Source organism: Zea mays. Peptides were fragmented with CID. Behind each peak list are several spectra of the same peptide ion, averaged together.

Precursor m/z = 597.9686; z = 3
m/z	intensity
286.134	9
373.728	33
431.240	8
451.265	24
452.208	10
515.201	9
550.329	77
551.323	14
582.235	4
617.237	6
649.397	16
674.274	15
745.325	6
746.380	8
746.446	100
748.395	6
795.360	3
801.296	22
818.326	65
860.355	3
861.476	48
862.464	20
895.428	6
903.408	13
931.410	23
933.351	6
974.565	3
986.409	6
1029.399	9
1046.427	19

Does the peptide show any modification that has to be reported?
No, none to report.

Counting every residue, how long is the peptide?
The peptide has 15 residues.

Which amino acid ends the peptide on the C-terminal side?
R, arginine.

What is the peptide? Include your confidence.
WKEDDSGIDPVVYLR (prob. 99%)

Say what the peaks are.
451.27 y3, 550.33 y4, 649.40 y5, 746.45 y6, 373.73 y6^2, 861.48 y7, 431.24 y7^2, 974.57 y8, 674.27 b5, 818.33 b7, 931.41 b8, 1046.43 b9, 801.30 b7-NH3, 1029.40 b9-NH3, 515.20 b9-NH3^2, 903.41 a8, 286.13 internal GID, 551.32 y4 isotope